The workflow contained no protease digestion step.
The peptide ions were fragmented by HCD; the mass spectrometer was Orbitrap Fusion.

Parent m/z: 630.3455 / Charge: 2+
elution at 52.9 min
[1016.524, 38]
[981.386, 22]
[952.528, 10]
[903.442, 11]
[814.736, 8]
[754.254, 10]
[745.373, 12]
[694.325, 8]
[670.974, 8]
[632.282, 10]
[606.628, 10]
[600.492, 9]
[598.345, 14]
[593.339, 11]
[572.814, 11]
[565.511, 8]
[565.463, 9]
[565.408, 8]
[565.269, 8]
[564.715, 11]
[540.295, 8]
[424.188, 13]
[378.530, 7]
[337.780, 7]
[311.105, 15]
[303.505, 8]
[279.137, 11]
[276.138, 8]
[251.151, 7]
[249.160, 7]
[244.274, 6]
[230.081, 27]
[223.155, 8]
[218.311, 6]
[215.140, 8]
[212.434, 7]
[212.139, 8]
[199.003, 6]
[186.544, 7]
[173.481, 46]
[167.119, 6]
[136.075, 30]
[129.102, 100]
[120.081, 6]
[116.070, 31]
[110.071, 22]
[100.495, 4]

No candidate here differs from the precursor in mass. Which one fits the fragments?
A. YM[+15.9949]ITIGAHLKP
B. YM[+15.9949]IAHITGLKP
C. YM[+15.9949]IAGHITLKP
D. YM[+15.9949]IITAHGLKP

YM[+15.9949]IAHITGLKP, labeled B. Matched fragment ions of the b and y series: 6 for A, 8 for B, 6 for C and 6 for D.

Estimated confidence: secure
Ions assigned: b(9) 1016.524, y(1) 116.070, immonium Y 136.075, immonium H 110.071, b(2) 311.105, precursor-CH4SO++ 598.345, b(3) 424.188, b(6) 745.373, b(8) 903.442, b(10)++ 572.814, b(9)-CH4SO 952.528, b(5) 632.282, y(10)-NH3++ 540.295, y(5)-H2O++ 249.160